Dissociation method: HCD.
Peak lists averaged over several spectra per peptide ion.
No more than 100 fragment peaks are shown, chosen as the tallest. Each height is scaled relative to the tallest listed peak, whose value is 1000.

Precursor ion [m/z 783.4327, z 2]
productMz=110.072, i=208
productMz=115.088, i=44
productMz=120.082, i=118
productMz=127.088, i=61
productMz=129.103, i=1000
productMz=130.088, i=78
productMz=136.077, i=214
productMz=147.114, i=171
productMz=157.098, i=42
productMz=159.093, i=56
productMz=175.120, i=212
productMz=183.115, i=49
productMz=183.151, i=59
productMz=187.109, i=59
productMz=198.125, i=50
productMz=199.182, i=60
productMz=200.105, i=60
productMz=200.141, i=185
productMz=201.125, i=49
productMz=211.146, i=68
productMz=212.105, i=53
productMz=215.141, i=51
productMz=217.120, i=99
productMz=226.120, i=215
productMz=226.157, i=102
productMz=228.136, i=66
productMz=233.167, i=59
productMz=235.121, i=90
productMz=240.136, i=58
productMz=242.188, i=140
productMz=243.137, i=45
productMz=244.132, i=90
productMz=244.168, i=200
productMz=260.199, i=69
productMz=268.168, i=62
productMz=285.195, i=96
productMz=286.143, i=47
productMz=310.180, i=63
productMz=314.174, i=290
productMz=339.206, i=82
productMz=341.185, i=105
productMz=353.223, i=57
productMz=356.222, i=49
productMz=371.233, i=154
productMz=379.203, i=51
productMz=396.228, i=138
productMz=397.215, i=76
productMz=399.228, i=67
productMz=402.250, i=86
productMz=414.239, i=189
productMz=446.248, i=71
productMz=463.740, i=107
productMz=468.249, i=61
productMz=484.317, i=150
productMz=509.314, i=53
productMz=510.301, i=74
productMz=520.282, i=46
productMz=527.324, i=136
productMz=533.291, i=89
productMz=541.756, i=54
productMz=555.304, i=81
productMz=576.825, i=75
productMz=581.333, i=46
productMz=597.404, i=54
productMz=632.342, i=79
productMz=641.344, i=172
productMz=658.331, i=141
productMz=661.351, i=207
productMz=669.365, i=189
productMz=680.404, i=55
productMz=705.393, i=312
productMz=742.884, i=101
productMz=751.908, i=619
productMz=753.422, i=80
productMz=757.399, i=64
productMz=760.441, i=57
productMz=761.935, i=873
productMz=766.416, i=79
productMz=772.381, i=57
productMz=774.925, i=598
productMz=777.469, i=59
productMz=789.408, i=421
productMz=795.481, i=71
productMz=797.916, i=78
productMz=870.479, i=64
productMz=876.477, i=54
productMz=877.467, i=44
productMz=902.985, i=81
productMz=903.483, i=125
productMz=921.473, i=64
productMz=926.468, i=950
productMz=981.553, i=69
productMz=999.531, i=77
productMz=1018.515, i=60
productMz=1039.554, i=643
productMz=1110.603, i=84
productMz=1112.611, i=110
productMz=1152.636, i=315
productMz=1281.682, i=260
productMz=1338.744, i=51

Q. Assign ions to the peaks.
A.
  175.120 y1
  402.250 y4
  533.291 y5
  661.351 y6
  789.408 y7
  926.468 y8
  463.740 y8++
  1039.554 y9
  520.282 y9++
  1152.636 y10
  576.825 y10++
  1281.682 y11
  641.344 y11++
  705.393 y12++
  157.098 b1
  285.195 b2
  414.239 b3
  527.324 b4
  777.469 b6
  772.381 y7-NH3
  632.342 y11-H2O++
  268.168 b2-NH3
  396.228 b3-H2O
  397.215 b3-NH3
  509.314 b4-H2O
  510.301 b4-NH3
  760.441 b6-NH3
  129.103 a1
  774.925 p-NH3++
  215.141 internal EI-CO
  228.136 internal GGL
  243.137 internal EI
  353.223 internal KEI-H2O
  356.222 internal EII
  371.233 internal KEI
  484.317 internal KEII
  110.072 imm(H)

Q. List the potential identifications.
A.
- [+43.0058]-LKEIIHQQMGGLR | 98%

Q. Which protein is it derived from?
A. Inosine-5'-monophosphate dehydrogenase (guaB, P0ADG7), residues 427 to 439.

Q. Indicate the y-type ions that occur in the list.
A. y1, y4, y5, y6, y7, y8, y9, y10, y11 and y12.